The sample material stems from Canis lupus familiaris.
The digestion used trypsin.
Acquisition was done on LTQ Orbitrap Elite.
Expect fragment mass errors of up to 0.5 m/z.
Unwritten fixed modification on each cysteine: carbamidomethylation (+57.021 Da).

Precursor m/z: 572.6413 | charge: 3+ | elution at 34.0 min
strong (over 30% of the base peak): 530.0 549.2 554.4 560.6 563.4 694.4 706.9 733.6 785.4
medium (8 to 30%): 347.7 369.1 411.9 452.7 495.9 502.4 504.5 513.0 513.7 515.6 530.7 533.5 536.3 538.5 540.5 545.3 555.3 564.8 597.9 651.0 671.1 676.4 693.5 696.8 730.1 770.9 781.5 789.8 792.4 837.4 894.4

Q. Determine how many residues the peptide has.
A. 16 residues in total.

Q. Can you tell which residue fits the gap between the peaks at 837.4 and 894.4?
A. A residue mass of 57.0, that of glycine (G), matches the observed gap of 57.0.

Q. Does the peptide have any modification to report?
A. No reportable modification.

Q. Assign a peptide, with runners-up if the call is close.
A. HLLDNDEGKPGKPPAK
Conf.: 99%
Could also be: nothing close

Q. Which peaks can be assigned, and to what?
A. 347.7 -> y7^2, 411.9 -> y8^2, 540.5 -> y5, 560.6 -> b10^2, 676.4 -> y7-H2O, 694.4 -> y7, 733.6 -> y14^2, 785.4 -> b15^2, 789.8 -> y15^2, 837.4 -> b7, 894.4 -> b8